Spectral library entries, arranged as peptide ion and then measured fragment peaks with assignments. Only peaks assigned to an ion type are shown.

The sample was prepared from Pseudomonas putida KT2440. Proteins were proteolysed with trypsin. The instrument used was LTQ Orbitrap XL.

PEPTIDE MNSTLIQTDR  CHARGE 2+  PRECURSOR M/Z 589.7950
84.0448  266 [immonium Q-NH3]
86.0968  299 [immonium L/I]
104.0530  945 [immonium M]
175.1189  542 [y1]
229.0632  127 [b2-NH3]
246.0901  563 [b2]
391.1932  115 [y3]
519.2499  686 [y4]
632.3337  1000 [y5]
745.4200  586 [y6]
846.4698  319 [y7]
933.4958  833 [y8]
1047.5356  138 [y9]
Probability: 99%

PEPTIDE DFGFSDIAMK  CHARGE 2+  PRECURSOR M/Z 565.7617
84.0812  29 [immonium K-NH3]
86.0966  369 [immonium L/I]
120.0805  416 [immonium F]
129.1019  57 [y1-H2O]
147.1122  63 [y1]
157.1330  47 [int IA-CO]
185.1272  94 [int IA]
235.1065  1000 [a2]
263.1017  175 [b2]
278.1524  34 [y2]
320.1225  87 [b3]
349.1897  81 [y3]
462.2744  14 [y4]
664.3328  127 [y6]
868.4195  361 [y8]
Probability: 95%

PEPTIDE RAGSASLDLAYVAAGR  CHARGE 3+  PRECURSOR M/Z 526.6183
136.0756  896 [immonium Y]
175.1186  167 [y1]
303.1788  99 [y3]
374.2144  732 [y4]
473.2816  521 [y5]
530.2697  163 [b6]
636.3449  689 [y6]
707.3802  378 [y7]
758.3785  1000 [b8]
843.4720  95 [a9]
871.4681  46 [b9]
942.4999  377 [b10]
Probability: 99%

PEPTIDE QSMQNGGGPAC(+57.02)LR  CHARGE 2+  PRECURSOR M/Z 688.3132
101.0715  105 [a1]
104.0529  229 [immonium M]
175.1181  300 [y1]
198.0866  51 [b2-H2O]
216.0965  191 [b2]
260.1046  46 [int MQ]
288.2020  49 [y2]
330.1111  51 [b3-NH3]
347.1378  130 [b3]
448.2346  166 [y3]
616.3214  299 [y5]
673.3432  185 [y6]
679.3071  1000 [parent-H2O++]
730.3685  288 [y7]
787.3853  705 [y8]
901.4268  818 [y9]
1012.4626  46 [y10-NH3]
1029.4824  216 [y10]
1160.5221  156 [y11]
Probability: 99%

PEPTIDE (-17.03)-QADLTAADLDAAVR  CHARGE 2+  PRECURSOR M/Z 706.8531
171.1127  31 [int AV]
175.1185  266 [y1]
298.1012  65 [b3]
345.2215  30 [y3]
383.1909  254 [a4]
411.1849  173 [b4]
416.2600  304 [y4]
494.2227  842 [b5-H2O]
512.2339  511 [b5]
531.2870  204 [y5]
565.2609  365 [b6-H2O]
644.3730  321 [y6]
759.3989  605 [y7]
830.4332  879 [y8]
901.4718  1000 [y9]
1002.5204  489 [y10]
Probability: 99%